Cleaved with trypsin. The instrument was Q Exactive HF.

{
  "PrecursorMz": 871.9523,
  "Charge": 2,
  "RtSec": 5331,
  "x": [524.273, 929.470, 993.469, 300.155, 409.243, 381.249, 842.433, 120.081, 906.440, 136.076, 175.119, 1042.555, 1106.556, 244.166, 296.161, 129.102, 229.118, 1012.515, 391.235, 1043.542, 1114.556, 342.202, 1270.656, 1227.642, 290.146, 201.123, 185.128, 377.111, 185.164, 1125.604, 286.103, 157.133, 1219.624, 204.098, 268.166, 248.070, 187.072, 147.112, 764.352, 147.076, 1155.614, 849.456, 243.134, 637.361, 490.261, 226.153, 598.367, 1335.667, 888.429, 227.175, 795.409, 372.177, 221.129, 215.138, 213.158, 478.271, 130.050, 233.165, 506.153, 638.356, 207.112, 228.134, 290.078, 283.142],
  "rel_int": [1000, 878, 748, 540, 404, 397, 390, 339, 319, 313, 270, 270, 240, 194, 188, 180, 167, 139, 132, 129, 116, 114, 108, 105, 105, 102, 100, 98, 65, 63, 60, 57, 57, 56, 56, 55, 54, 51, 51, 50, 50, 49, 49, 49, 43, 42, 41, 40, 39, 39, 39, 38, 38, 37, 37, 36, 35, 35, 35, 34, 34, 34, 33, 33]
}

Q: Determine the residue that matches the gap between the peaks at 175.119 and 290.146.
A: A difference of 115.027 is observed; it matches aspartate (D), residue mass 115.027.

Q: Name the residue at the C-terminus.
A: Arginine [R].

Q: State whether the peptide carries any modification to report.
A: Reportable modification: yes; cyclisation to pyroglutamate on the N-terminus and oxidation on M12.

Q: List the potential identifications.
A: [Gln->pyro-Glu]-QLAIDLISPTAM[Oxidation]TVDR, 99%

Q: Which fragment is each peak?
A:
- 524.27: b5
- 929.47: y9-CH4SO
- 993.47: y9
- 300.16: int AID
- 409.24: b4
- 381.25: a4
- 842.43: y8-CH4SO
- 906.44: y8
- 175.12: y1
- 1042.56: y10-CH4SO
- 1106.56: y10
- 296.16: b3
- 391.24: b4-H2O
- 342.20: int IDL
- 290.15: y2
- 1219.62: y11
- 268.17: a3
- 637.36: b6
- 490.26: y4
- 888.43: y8-H2O
- 207.11: b2-H2O
Looks chimeric with: SC[Carbamidomethyl]EELLYIMDVFPK/2 at m/z 872.42, with y1 147.11, y2 244.17, b2 248.07, b3 377.11, b4 506.15, y7 849.46, y8 1012.52, y9 1125.60